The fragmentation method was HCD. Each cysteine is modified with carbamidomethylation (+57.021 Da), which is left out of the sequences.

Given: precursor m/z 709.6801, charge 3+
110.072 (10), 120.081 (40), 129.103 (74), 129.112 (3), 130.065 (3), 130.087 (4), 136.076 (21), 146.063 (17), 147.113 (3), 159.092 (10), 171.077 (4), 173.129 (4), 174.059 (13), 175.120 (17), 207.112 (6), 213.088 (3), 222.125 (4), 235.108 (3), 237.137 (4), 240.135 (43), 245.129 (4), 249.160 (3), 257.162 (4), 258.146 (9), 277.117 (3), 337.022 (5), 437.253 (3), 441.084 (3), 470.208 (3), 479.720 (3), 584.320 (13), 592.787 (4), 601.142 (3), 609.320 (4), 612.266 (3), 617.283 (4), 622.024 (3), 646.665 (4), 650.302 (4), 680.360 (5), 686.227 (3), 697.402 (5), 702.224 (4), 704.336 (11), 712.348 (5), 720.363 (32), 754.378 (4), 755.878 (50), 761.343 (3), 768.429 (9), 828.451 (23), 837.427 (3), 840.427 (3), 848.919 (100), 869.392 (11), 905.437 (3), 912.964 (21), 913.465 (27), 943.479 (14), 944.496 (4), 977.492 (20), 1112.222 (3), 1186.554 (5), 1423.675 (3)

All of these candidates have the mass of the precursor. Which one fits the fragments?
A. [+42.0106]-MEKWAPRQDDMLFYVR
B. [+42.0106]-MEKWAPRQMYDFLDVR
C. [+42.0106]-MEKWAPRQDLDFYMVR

Candidate A. b and y ions matched in the spectrum: 16 for A, 9 for B and 11 for C.

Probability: 99%
Ion assignments:
* 120.081 = immonium F
* 136.076 = immonium Y
* 146.063 = a1
* 159.092 = immonium W
* 174.059 = b1
* 175.120 = y1
* 240.135 = internal-EK-H2O
* 257.162 = y2-NH3
* 258.146 = internal-EK
* 437.253 = y3
* 584.320 = y4
* 592.787 = b9++
* 617.283 = b4
* 650.302 = b10++
* 697.402 = y5
* 720.363 = y11++
* 755.878 = y12++
* 828.451 = y6
* 848.919 = y13++
* 912.964 = y14++
* 913.465 = y14++ 13C
* 943.479 = y7
* 977.492 = y15++
* 1186.554 = y9